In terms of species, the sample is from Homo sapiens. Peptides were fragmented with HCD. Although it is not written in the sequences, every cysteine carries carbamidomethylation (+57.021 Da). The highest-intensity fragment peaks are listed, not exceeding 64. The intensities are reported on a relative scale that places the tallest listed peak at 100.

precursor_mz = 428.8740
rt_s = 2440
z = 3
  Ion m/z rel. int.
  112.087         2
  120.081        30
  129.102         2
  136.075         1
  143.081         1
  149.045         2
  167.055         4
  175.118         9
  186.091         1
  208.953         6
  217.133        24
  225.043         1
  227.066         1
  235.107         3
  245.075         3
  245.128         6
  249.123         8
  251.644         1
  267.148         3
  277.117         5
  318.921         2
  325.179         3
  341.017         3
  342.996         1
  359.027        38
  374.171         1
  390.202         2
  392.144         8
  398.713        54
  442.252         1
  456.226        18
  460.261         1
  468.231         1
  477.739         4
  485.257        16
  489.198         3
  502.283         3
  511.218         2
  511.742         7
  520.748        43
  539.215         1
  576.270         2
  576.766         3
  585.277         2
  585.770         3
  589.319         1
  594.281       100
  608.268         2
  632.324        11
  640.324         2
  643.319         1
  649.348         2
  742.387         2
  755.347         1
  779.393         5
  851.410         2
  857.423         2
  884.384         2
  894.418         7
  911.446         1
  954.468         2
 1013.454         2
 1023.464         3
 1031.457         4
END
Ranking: {"PFEDFFGNRR": "99%"}
Precursor error: -3.5 ppm; Intensity explained: 79%; Source protein: DnaJ homolog subfamily B member 6 (DNAJB6, O75190); Precursor neutral mass: 1283.600 Da
Fragment matches: y1 at 175.118; y4 at 502.283; y4 2+ at 251.644; y5 at 649.348; y5 2+ at 325.179; y6 2+ at 398.713; y7 at 911.446; y7 2+ at 456.226; y8 2+ at 520.748; y9 2+ at 594.281; b2 at 245.128; b3 at 374.171; b4 at 489.198; y4-NH3 at 485.257; y5-NH3 at 632.324; y6-NH3 at 779.393; y6-NH3 2+ at 390.202; y7-NH3 at 894.418; y8-NH3 at 1023.464; y8-H2O 2+ at 511.742; y9-H2O 2+ at 585.277; y9-NH3 2+ at 585.770; a2 at 217.133; int. ED-H2O at 227.066; int. ED at 245.075; int. FE-CO at 249.123; int. FE at 277.117; int. FED at 392.144; int. FEDF at 539.215; imm. R-NH3 at 112.087; imm. F at 120.081